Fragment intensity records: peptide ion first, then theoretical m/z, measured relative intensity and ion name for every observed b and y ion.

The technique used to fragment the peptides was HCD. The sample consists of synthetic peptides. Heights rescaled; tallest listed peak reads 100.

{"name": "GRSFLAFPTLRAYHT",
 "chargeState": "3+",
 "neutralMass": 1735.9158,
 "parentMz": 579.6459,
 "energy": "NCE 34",
 "mz": [120.07, 214.13, 257.12, 281.16, 316.68, 390.21, 448.23, 479.76, 553.29, 561.31, 623.86, 632.35, 647.33, 659.37, 718.89, 740.91, 760.41, 779.42, 809.44, 861.46, 958.51, 1105.58],
 "intensity": [19, 4, 11, 2, 4, 4, 9, 25, 5, 23, 21, 100, 4, 21, 5, 81, 9, 37, 11, 14, 51, 4],
 "assignment": ["y1", "b2", "y2", "b5(2+)", "b6(2+)", "b7(2+)", "b4", "y8(2+)", "y9(2+)", "b5", "b11(2+)", "b6", "y5", "b12(2+)", "y12(2+)", "b13(2+)", "y6", "b7", "b14(2+)", "y7", "y8", "y9"]}

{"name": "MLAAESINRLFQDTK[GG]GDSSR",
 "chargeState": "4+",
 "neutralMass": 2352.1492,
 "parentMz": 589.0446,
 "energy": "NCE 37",
 "mz": [175.12, 245.13, 262.15, 316.17, 349.18, 382.19, 387.21, 432.71, 464.21, 490.23, 521.23, 762.38, 763.37, 819.40, 830.41, 864.42, 875.95, 919.46, 979.44, 983.98, 1019.50, 1046.51, 1055.02, 1107.50, 1254.57, 1367.66, 1489.75],
 "intensity": [18, 38, 4, 13, 66, 8, 1, 7, 13, 2, 100, 9, 26, 33, 2, 35, 23, 78, 19, 50, 29, 3, 12, 8, 6, 3, 2],
 "assignment": ["y1", "b2", "y2", "b3", "y3", "y6(2+)", "b4", "y7(2+)", "y4", "y8(2+)", "y5", "y12(2+)", "y6", "y13(2+)", "b8", "y7", "y14(2+)", "y15(2+)", "y8", "y16(2+)", "y17(2+)", "b18(2+)", "y18(2+)", "y9", "y10", "y11", "b13"]}

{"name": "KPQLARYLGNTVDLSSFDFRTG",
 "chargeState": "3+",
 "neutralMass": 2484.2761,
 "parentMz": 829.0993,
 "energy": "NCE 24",
 "mz": [480.26, 671.39, 728.90, 785.44, 1003.52, 1179.10],
 "intensity": [100, 100, 100, 50, 100, 50],
 "assignment": ["y4", "b12(2+)", "b13(2+)", "b14(2+)", "b18(2+)", "y21(2+)"]}